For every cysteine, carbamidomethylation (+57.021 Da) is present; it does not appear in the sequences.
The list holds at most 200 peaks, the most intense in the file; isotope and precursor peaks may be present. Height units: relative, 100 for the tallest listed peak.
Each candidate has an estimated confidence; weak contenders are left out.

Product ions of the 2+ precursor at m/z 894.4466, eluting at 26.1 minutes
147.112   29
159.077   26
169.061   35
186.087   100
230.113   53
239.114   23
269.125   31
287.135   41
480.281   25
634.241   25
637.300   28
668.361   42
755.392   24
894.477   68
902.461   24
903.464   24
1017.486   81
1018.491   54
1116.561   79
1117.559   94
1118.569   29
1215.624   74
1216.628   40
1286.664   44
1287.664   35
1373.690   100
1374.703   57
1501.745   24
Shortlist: {"GQTQSAVVDFSSTSFVK": "99%"}
Calculated monoisotopic mass: 1786.8737 Da; Mass error: +2.7 ppm; Share of listed intensity explained: 89%; Cleavages seen: 12 of 16; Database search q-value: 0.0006; Measured neutral mass: 1786.879 Da; Order not shown by the fragments: G1-Q2, S12-T13, S14-V16
Fragment annotation: 147.112 y1; 159.077 int SA; 169.061 b2-NH3; 186.087 b2; 230.113 int QT; 269.125 b3-H2O; 287.135 b3; 480.281 y4; 668.361 y6; 755.392 y7; 902.461 y8; 903.464 y8 iso1; 1017.486 y9; 1018.491 y9 iso1; 1116.561 y10; 1117.559 y10 iso1; 1118.569 y10 iso2; 1215.624 y11; 1216.628 y11 iso1; 1286.664 y12; 1287.664 y12 iso1; 1373.690 y13; 1374.703 y13 iso1; 1501.745 y14

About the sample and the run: Metaproteomic analysis of biological traces recovered from historical garments to identify proteins from humans, microbes and other organisms. Thirteen textile samples were analysed. Conditions of this sample: material: biological traces on historical clothing; extract: SDS-PAGE single band, trypsin digest. The enzyme used for digestion was trypsin. MS/MS acquired on Orbitrap Astral.